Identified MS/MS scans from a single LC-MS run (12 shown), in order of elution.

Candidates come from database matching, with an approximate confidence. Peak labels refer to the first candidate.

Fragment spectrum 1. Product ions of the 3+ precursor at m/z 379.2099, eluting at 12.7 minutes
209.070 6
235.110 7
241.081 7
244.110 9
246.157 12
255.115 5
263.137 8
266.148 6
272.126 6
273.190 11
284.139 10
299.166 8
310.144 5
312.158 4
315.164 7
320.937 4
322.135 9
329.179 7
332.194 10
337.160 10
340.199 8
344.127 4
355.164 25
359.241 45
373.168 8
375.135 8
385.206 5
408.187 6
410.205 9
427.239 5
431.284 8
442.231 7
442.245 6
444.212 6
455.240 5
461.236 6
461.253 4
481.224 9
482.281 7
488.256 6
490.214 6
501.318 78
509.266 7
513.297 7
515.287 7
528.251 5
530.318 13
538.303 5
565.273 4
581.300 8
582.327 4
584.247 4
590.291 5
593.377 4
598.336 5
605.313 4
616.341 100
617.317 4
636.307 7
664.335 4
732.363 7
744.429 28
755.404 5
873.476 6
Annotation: 616.341: y6 | 501.318: y5 | 359.241: y3 | 744.429: y7 | 355.164: int(EKD-H2O) | 246.157: y2 | 373.168: int(EKD) | 263.137: b2 | 315.164: int(KDA) | 873.476: y8 | 444.212: int(EKDA) | 598.336: y6-H2O
Putative IDs:
* YVEKDAALAR (very high, 99%)

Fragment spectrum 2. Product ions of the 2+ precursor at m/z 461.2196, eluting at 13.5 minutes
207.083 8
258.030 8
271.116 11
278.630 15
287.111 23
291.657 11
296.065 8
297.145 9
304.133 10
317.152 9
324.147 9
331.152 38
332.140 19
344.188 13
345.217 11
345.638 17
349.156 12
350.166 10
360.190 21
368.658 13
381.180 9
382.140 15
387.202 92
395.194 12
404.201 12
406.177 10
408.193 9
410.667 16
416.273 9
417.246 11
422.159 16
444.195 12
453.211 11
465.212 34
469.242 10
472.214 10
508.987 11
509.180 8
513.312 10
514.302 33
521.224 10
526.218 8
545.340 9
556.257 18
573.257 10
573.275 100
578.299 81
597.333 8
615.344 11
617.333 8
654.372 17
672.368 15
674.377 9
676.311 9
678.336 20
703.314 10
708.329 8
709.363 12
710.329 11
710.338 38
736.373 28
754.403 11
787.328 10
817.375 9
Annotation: 573.275: y4 | 387.202: y3 | 710.338: y5 | 331.152: b3-H2O | 332.140: b3-NH3 | 556.257: y4-NH3 | 278.630: y4-NH3^2+ | 349.156: b3 | 404.201: y6^2+ | 395.194: y6-H2O^2+
Putative IDs:
* NPHWPDR (high, 95%)

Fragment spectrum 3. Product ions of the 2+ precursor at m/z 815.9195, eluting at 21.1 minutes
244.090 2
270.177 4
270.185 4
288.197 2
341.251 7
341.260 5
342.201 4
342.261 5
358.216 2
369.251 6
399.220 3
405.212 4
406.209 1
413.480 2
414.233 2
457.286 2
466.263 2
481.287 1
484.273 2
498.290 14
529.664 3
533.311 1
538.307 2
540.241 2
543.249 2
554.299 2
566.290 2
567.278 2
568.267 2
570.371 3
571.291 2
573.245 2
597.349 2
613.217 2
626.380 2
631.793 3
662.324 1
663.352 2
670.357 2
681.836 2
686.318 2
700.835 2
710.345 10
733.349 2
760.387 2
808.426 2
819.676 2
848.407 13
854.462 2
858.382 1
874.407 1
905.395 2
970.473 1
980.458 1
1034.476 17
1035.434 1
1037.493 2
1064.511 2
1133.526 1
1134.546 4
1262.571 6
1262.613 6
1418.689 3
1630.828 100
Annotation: 1630.828: p | 1034.476: y9 | 498.290: b5 | 848.407: y7 | 369.251: b4 | 1262.571: y11 | 270.185: b3 | 405.212: y3 | 631.793: y11^2+ | 1418.689: y13 | 567.278: y10^2+ | 597.349: b6 | 700.835: y13-H2O^2+ | 854.462: b9 | 533.311: y4 | 1133.526: y10
Putative IDs:
* IVGVEVGEADEKETR (very high, 99%)

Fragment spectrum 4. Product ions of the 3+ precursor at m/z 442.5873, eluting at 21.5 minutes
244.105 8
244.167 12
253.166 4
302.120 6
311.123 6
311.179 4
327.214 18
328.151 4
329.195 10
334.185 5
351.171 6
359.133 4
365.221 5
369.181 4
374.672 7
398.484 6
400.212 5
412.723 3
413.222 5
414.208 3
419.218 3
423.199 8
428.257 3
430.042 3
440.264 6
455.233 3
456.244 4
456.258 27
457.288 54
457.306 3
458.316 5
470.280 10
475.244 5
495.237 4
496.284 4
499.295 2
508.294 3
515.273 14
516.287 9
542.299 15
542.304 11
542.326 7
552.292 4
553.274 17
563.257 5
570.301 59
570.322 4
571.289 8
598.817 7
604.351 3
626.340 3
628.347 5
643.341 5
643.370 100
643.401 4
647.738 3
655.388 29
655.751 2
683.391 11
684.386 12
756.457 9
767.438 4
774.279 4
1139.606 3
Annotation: 643.370: y5 | 570.301: b5 | 457.288: y4 | 655.388: a6 | 456.258: b4 | 327.214: b3 | 553.274: b5-NH3 | 244.167: y2 | 683.391: b6 | 542.304: a5 | 756.457: y6 | 440.264: y4-NH3 | 400.212: int(WGR) | 552.292: b5-H2O | 253.166: b2-NH3 | 455.233: b8-NH3^2+ | 626.340: y5-NH3
Putative IDs:
* RLGENIWGRPK (very high, 99%)

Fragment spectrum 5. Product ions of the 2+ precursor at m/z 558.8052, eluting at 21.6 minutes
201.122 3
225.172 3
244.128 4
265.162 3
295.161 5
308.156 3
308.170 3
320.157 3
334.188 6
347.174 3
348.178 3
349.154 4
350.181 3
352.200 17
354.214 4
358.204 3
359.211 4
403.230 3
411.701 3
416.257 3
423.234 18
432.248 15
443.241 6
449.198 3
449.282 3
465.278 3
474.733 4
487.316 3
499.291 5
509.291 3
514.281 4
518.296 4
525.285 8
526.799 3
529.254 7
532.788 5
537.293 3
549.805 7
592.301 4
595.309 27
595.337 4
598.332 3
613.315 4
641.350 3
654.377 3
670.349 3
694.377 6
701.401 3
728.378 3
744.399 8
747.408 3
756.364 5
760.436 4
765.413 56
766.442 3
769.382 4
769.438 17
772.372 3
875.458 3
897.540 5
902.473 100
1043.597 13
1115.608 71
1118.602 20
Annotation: 902.473: y8 | 765.413: y7 | 595.309: y5 | 423.234: b4 | 352.200: b3 | 432.248: y4 | 549.805: p-H2O^2+ | 694.377: y6 | 334.188: b3-H2O | 244.128: y2-H2O | 308.170: int(HAV) | 747.408: y7-H2O
Putative IDs:
* TLHAVYGLDK (very high, 99%)

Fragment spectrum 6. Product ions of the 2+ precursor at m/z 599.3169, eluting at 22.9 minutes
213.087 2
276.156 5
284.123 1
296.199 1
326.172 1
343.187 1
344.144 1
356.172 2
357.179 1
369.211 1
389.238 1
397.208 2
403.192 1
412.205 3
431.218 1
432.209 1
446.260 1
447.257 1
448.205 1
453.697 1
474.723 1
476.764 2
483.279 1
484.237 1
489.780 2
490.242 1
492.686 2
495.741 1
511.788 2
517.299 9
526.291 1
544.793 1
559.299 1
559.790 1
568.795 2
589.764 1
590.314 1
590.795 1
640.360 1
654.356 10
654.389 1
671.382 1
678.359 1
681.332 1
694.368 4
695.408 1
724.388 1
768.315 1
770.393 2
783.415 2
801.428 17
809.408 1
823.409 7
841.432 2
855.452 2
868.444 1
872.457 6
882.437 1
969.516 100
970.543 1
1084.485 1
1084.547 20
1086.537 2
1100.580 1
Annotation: 969.516: y9 | 1084.547: y10 | 801.428: y7 | 654.356: y6 | 517.299: y5 | 872.457: y8 | 276.156: y2 | 213.087: int(DP) | 783.415: y7-H2O | 397.208: b4 | 356.172: int(AFH) | 326.172: b3 | 389.238: y3 | 590.795: p-NH3^2+ | 590.314: p-H2O^2+ | 284.123: int(DPA) | 809.408: b8 | 369.211: a4 | 681.332: b6 | 446.260: y4
Putative IDs:
* IDPAFHAGIEK (very high, 99%)

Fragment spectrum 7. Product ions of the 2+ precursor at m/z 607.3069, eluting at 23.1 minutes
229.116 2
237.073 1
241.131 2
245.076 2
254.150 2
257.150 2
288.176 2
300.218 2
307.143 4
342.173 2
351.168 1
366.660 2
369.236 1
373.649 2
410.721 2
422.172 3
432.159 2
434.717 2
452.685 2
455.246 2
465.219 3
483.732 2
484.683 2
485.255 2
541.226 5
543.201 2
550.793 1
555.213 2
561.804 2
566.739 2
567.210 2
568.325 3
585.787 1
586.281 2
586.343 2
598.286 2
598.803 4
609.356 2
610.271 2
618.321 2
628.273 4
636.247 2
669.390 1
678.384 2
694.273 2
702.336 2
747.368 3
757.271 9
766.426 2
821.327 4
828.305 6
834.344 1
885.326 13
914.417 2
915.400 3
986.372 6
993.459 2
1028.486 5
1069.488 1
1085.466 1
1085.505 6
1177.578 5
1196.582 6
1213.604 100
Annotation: 1213.604: p | 1085.505: y9 | 1028.486: y8 | 628.273: y5 | 465.219: y4 | 915.400: y7 | 568.325: b5-H2O | 586.343: b5 | 610.271: y5-H2O
Putative IDs:
* KGLTWYC(+57.02)ASK (high, 90%)
Likely interfering peptide: DLTGAGM(+15.99)MDC(+57.02)K/2 at m/z 607.74, with 229.116: b2 | 307.143: y2 | 422.172: y3 | 757.271: y6 | 828.305: y7 | 885.326: y8 | 986.372: y9

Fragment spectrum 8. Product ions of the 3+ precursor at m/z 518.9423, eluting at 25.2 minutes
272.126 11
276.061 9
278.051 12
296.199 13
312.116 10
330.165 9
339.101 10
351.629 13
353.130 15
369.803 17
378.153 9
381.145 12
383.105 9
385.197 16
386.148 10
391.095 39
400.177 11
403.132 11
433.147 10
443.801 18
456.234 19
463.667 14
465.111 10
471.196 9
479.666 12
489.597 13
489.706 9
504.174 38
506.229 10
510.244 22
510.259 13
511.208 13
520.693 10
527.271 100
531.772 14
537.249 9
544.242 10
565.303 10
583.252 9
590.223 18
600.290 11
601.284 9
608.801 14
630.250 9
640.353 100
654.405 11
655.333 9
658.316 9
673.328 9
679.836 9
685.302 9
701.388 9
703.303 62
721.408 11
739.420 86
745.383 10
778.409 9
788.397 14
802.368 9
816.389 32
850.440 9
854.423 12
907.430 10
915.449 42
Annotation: 640.353: y6 | 527.271: y5 | 739.420: y7 | 703.303: b6 | 915.449: b8 | 504.174: int(DC(+57.02)DL) | 816.389: b7 | 510.244: y5-NH3 | 456.234: y4 | 590.223: b5 | 788.397: a7 | 721.408: y7-H2O | 685.302: b6-H2O
Putative IDs:
* AKDC(+57.02)DLIVIASHGR (high, 90%)

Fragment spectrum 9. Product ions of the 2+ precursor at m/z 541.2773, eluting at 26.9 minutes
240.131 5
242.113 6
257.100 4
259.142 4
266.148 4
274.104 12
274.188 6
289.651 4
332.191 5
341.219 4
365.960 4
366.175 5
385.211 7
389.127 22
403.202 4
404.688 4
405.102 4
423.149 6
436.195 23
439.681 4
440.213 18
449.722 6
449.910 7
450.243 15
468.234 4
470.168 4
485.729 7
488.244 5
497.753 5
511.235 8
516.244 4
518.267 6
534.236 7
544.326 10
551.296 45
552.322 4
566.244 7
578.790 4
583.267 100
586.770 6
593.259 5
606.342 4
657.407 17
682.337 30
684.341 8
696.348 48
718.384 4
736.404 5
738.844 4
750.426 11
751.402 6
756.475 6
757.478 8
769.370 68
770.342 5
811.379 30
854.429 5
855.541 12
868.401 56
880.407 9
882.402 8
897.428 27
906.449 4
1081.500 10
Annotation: 769.370: y7 | 551.296: y5 | 682.337: y6 | 897.428: y8 | 440.213: y8-H2O^2+ | 450.243: y4 | 880.407: y8-NH3
Putative IDs:
* ALQSMTGFAR (very high, 99%)

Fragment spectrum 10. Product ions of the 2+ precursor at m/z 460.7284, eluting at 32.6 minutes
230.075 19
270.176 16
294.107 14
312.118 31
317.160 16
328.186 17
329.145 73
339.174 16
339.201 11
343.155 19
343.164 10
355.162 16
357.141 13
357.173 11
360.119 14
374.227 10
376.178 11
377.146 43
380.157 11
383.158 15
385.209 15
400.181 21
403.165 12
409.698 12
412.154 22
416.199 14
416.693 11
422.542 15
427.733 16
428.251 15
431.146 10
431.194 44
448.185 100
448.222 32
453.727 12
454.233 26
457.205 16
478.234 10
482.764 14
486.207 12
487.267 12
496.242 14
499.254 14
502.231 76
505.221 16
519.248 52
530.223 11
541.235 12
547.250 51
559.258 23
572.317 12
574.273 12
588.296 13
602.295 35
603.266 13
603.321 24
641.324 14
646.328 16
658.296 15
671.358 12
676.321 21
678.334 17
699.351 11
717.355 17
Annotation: 448.185: b4 | 547.250: b5 | 717.355: b7 | 588.296: y6 | 357.173: y4-NH3 | 699.351: b7-H2O | 530.223: b5-NH3
Putative IDs:
* AFNDVLGAN (high, 95%)

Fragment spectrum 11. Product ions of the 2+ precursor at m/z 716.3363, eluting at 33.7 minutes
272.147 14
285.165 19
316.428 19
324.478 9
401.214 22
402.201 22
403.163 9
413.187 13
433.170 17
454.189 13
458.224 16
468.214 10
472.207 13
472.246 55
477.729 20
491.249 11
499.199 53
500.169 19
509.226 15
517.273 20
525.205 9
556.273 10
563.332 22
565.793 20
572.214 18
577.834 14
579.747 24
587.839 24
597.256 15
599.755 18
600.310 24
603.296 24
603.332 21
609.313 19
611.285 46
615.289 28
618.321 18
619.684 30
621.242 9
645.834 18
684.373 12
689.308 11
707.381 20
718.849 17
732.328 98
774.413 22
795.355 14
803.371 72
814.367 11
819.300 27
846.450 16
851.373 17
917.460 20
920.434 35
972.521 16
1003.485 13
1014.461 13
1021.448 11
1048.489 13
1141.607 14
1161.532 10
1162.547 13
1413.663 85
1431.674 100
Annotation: 1431.674: p | 732.328: y6 | 803.371: y7 | 472.246: y4 | 499.199: b5-NH3 | 611.285: b6-H2O | 603.296: y5 | 401.214: y3 | 1161.532: y10 | 403.163: int(AEMA)
Putative IDs:
* QAANMLAEMAPER (very high, 99%)

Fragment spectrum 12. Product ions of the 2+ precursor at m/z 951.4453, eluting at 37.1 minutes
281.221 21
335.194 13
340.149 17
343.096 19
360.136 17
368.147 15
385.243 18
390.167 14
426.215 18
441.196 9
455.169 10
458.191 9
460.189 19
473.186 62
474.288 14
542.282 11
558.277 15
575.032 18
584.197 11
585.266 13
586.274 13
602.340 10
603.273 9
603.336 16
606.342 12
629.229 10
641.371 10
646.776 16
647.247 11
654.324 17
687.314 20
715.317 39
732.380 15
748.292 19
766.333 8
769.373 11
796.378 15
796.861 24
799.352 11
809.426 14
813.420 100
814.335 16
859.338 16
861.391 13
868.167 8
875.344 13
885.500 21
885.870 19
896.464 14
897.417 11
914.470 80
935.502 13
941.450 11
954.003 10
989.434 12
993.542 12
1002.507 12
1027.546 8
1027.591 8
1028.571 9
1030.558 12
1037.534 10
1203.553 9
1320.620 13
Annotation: 813.420: y8 | 914.470: y9 | 473.186: b4 | 715.317: b6 | 687.314: a6 | 340.149: b3-H2O | 558.277: a5 | 896.464: y9-H2O | 586.274: b5 | 875.344: b7 | 1027.546: y10
Putative IDs:
* DIEDIEC(+57.02)ITPDQAGVAR (high, 90%)

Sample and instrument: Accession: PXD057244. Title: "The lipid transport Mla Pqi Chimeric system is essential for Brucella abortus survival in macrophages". Sample species: Brucella abortus. Experimental condition: material: cell lysate; extract: Strep-tag affinity pull-down of MpcA (MagStrep XT beads). Enzymatic digestion was performed using trypsin. Instrument for these spectra: timsTOF Pro.